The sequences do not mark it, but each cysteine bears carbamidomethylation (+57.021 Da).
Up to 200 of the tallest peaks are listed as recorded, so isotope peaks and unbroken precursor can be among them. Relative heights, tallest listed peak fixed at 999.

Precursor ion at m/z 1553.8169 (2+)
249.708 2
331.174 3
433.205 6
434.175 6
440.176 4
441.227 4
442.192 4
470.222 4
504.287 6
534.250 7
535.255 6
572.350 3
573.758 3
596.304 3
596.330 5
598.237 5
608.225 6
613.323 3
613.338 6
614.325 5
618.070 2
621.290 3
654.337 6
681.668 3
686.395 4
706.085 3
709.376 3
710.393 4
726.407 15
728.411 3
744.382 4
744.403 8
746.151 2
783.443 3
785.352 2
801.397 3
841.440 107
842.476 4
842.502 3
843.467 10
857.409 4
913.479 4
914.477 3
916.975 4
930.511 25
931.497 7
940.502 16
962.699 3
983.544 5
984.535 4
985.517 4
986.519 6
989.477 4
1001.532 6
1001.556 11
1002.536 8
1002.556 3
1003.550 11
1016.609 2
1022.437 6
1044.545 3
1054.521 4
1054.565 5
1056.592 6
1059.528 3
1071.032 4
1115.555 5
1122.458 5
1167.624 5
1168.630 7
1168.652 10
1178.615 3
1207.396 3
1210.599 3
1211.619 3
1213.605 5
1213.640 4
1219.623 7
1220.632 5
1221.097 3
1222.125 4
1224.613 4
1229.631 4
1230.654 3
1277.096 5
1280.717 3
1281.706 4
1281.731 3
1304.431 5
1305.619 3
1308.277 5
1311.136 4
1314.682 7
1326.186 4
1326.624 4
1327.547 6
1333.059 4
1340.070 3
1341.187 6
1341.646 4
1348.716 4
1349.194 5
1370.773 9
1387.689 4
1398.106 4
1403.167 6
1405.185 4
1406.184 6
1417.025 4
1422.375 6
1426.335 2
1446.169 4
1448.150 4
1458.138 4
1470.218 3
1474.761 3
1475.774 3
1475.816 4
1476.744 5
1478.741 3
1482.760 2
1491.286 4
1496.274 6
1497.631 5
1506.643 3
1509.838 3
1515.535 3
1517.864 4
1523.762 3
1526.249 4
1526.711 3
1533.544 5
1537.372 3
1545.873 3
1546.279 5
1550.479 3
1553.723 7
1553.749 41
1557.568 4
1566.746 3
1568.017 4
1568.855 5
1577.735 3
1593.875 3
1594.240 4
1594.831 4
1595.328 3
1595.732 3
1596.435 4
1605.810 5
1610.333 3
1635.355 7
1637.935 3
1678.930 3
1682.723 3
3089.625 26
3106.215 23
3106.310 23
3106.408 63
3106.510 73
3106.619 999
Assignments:
- 433.205: y3 +EER
- 534.250: y4 +T
- 744.382: y6 +PL
- 841.440: y7 +P
- 940.502: y8 +V
- 1054.565: y9 +N
- 1167.624: y10 +L
- 1280.717: y11 +I
- 1405.185: y26²⁺
- 613.323: b6
- 726.407: b7 +L
- 783.443: b8 +G
- 930.511: b9 +F
- 1001.556: b10 +A
- 1044.545: y19-H2O²⁺
- 596.304: b6-NH3
- 709.376: b7-NH3
- 913.479: b9-NH3
- 983.544: b10-H2O
- 3106.619: prec
- 914.477: b9-NH3 M+1
- 1002.556: b10 M+1
- 1281.731: y11 M+1
Putative peptide: AIINSNLGFAPSNNGENIILNVPPLTEER, weak, 60%
Observed mass: 3105.619 Da

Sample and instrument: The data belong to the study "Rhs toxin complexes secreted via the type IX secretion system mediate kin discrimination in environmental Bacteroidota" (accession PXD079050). The sample was obtained from Chryseobacterium nematophagum. Digestion enzyme: trypsin. Instrument for these spectra: timsTOF HT.